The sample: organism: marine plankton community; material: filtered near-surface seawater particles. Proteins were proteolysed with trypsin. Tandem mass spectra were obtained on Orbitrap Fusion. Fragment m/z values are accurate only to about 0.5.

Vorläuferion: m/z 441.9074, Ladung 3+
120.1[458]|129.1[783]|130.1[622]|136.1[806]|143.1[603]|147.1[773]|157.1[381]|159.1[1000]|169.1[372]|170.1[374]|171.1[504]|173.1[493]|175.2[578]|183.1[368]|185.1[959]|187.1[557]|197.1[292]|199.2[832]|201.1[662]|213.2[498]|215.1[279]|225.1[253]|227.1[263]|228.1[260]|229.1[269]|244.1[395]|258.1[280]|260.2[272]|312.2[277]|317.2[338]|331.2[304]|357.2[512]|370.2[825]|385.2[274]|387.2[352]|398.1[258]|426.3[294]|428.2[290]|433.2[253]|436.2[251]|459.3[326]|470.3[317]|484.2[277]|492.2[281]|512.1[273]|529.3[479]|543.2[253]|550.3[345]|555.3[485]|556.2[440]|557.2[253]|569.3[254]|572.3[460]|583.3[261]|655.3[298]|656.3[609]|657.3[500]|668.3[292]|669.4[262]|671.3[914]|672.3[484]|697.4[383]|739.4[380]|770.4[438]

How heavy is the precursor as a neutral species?
By the relation M = (m/z − 1.00728) × 3, M is 1322.700 Da.

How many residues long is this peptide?
The peptide has 12 residues.

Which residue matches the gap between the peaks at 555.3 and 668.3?
Subtraction gives 113.0, which matches the residue mass of leucine or isoleucine (L/I) (113.1).

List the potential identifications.
WAVAEVLSHSPK
Estimated probability: 99%

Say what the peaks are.
y1-H2O at 129.1; y1 at 147.1; Imm-W at 159.1; y2-NH3 at 227.1; y2 at 244.1; b2 at 258.1; y3 at 331.2; b3 at 357.2; b7(2+) at 385.2; b4 at 428.2; prec-H2O(3+) at 436.2; y9(2+) at 484.2; y5 at 555.3; y11(2+) at 569.3; b6 at 656.3; y6 at 668.3

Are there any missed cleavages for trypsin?
No missed sites.

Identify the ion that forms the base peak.
m/z 159.1 is labelled Imm-W, which refers to the immonium ion of tryptophan.